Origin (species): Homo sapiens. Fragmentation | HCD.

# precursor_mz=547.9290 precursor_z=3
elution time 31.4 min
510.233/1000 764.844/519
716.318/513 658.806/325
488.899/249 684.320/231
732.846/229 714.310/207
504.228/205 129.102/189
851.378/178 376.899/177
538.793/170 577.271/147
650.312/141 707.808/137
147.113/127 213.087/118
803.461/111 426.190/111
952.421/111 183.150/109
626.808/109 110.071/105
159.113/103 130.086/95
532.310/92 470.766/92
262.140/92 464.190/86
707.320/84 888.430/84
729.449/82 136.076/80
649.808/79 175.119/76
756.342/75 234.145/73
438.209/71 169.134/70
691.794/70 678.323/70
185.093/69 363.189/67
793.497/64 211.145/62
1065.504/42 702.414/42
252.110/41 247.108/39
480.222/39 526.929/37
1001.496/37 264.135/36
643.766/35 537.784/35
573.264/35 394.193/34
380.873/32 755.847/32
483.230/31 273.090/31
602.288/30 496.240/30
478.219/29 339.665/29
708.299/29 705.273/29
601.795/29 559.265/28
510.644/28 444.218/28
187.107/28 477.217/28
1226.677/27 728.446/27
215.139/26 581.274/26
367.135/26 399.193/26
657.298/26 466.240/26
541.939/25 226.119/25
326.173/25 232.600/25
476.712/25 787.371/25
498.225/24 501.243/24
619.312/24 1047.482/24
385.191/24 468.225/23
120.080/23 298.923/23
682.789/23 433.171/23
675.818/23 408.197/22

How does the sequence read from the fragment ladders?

The precursor ion at m/z 547.9290 carries charge 3+, so its neutral mass is 1640.765 Da.

y ladder, starting at 19.018 for water plus a proton, read from the C-terminus:
y1 147.113: +128.095 = K
y2 262.140: +115.027 = D
y3 363.189: +101.049 = T
y4 510.233: +147.044 = M(+15.99)
y5 657.298: +147.065 = F
y6 714.310: +57.012 = G
y7 851.378: +137.068 = H
y8 952.421: +101.043 = T
y9 1065.504: +113.083 = L/I
Intact peptide (MH+) less the final y ion: 576.27 = an unresolved gap

b ladder, read from the N-terminal end, beginning with a proton (1.007):
b2 211.145: +210.138 = a gap consistent with L/I + P
b3 326.173: +115.028 = D
b? 577.271: +251.098 = a gap consistent with H + N

Sequence with mass gaps: {210.138}D{251.098}LTHGFM[+15.9949]TDK. Read L as L or I.

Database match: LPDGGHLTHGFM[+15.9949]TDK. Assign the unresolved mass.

210.138 Da is LP, whose residues add up to 210.137.
251.098 Da is GGH, whose residues add up to 251.102.
The peptide's calculated mass is 1640.762 Da.

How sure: confident
Assignments:
immonium H 110.071
immonium F 120.080
y(1)-H2O 129.102
y(1)-NH3 130.086
y(1) 147.113
a(2) 183.150
internal PD-CO 185.093
b(2) 211.145
internal PD 213.087
internal LT 215.139
internal GGH 252.110
y(2) 262.140
b(3) 326.173
y(3) 363.189
internal DGGH 367.135
y(7)-CH4SO^2 394.193
y(7)^2 426.190
internal PDGGH 464.190
y(8)^2 476.712
y(8)^2+i 477.217
y(4) 510.233
b(6)-H2O 559.265
b(6) 577.271
y(10)^2 601.795
y(12)-CH4SO^2 626.808
y(12)-H2O^2 649.808
y(6)-CH4SO 650.312
y(5) 657.298
y(12)^2 658.806
y(13)-CH4SO^2 684.320
y(13)-H2O^2 707.320
y(13)-NH3^2 707.808
y(6) 714.310
y(13)^2 716.318
y(14)-CH4SO^2 732.846
y(14)-H2O^2 755.847
y(14)-NH3^2 756.342
y(14)^2 764.844
y(7)-CH4SO 787.371
y(7) 851.378
y(8) 952.421
y(9)-H2O 1047.482
y(9) 1065.504